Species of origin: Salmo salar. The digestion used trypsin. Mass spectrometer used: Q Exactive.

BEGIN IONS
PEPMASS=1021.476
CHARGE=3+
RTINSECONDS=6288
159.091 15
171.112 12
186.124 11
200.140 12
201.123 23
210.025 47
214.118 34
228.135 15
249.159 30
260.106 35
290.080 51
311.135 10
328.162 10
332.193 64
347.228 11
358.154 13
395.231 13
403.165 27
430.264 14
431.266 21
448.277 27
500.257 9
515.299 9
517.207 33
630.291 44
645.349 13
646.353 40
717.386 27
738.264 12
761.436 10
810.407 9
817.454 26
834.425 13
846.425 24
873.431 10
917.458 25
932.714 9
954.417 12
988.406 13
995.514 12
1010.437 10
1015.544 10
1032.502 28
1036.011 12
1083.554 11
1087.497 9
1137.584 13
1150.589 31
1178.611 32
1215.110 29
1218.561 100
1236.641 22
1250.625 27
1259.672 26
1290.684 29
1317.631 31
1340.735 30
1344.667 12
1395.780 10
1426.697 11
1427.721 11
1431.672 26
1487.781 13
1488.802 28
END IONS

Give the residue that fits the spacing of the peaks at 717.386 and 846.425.
The gap equals 129.039 and corresponds to glutamate (E), which has a residue mass of 129.043.

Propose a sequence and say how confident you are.
C(+57.02)EINIQDDVMTVNVNVGEDAEASQVAGGK (99%)

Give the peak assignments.
- 186.124: y2-H2O
- 228.135: int. VAG
- 290.080: b2
- 328.162: int. NVN
- 332.193: y4
- 403.165: b3
- 431.266: y5
- 517.207: b4
- 630.291: b5
- 646.353: y7
- 717.386: y8
- 846.425: y9
- 917.458: y10
- 988.406: b8
- 1032.502: y11
- 1218.561: y13
- 1317.631: y14
- 1431.672: y15